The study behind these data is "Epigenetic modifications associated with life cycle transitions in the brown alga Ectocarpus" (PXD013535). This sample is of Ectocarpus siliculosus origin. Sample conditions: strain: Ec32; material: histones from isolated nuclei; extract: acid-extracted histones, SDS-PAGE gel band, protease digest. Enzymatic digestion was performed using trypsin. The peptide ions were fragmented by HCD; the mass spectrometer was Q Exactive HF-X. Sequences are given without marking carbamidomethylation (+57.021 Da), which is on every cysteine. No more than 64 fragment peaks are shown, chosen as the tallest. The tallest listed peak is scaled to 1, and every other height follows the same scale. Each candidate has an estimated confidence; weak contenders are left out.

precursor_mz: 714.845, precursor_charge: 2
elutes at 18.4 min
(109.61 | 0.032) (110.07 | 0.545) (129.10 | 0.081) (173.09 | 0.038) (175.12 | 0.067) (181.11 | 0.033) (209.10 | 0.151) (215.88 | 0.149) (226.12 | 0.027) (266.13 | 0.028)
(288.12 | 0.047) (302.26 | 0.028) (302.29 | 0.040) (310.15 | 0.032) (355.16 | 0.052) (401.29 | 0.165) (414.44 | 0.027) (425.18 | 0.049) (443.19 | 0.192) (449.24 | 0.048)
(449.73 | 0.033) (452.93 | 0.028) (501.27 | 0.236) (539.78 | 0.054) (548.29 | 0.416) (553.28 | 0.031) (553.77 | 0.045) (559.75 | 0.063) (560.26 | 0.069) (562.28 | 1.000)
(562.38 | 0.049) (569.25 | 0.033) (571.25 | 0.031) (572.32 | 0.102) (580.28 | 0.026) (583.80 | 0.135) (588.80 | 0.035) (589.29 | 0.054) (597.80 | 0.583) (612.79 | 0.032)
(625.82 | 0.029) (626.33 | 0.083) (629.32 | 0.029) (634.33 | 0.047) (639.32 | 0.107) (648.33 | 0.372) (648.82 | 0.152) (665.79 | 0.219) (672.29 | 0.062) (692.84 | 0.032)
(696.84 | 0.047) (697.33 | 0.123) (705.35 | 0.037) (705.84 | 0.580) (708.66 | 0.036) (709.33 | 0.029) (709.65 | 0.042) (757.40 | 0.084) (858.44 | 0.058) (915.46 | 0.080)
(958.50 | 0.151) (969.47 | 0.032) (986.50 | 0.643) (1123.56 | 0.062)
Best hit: RTSVQGQTGAHATD
Chance of being right: 0.99
Alternatives: none close
Calculated monoisotopic mass: 1427.6753 Da
Share of listed intensity explained: 65%
Bonds covered: 8 of 13
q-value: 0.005
From protein: RRM domain-containing protein (Esi_0144_0071, D7FKJ7)
Location: 187-200
Protein's organism: Ectocarpus siliculosus
Peptide ends: one end was not made by the enzyme
Assignments:
(109.61 | 0.032) [unknown] (110.07 | 0.545) [immonium H] (129.10 | 0.081) [unknown] (173.09 | 0.038) [internal-AT] (175.12 | 0.067) [unknown] (181.11 | 0.033) [internal-AH-CO] (209.10 | 0.151) [internal-AH] (215.88 | 0.149) [unknown] (226.12 | 0.027) [unknown] (266.13 | 0.028) [internal-GAH]
(288.12 | 0.047) [y3-H2O] (302.26 | 0.028) [unknown] (302.29 | 0.040) [unknown] (310.15 | 0.032) [internal-HAT] (355.16 | 0.052) [unknown] (401.29 | 0.165) [unknown] (414.44 | 0.027) [unknown] (425.18 | 0.049) [y4-H2O] (443.19 | 0.192) [y4] (449.24 | 0.048) [unknown]
(449.73 | 0.033) [unknown] (452.93 | 0.028) [unknown] (501.27 | 0.236) [unknown] (539.78 | 0.054) [unknown] (548.29 | 0.416) [unknown] (553.28 | 0.031) [b11-H2O^2] (553.77 | 0.045) [b11-NH3^2] (559.75 | 0.063) [unknown] (560.26 | 0.069) [unknown] (562.28 | 1.000) [b11^2]
(562.38 | 0.049) [unknown] (569.25 | 0.033) [unknown] (571.25 | 0.031) [y6] (572.32 | 0.102) [b5] (580.28 | 0.026) [unknown] (583.80 | 0.135) [unknown] (588.80 | 0.035) [b12-H2O^2] (589.29 | 0.054) [b12-NH3^2] (597.80 | 0.583) [b12^2] (612.79 | 0.032) [unknown]
(625.82 | 0.029) [unknown] (626.33 | 0.083) [unknown] (629.32 | 0.029) [unknown] (634.33 | 0.047) [unknown] (639.32 | 0.107) [b13-H2O^2] (648.33 | 0.372) [b13^2] (648.82 | 0.152) [unknown] (665.79 | 0.219) [unknown] (672.29 | 0.062) [y7] (692.84 | 0.032) [unknown]
(696.84 | 0.047) [unknown] (697.33 | 0.123) [unknown] (705.35 | 0.037) [unknown] (705.84 | 0.580) [precursor-H2O^2] (708.66 | 0.036) [unknown] (709.33 | 0.029) [unknown] (709.65 | 0.042) [unknown] (757.40 | 0.084) [b7] (858.44 | 0.058) [b8] (915.46 | 0.080) [b9]
(958.50 | 0.151) [a10] (969.47 | 0.032) [b10-NH3] (986.50 | 0.643) [b10] (1123.56 | 0.062) [b11]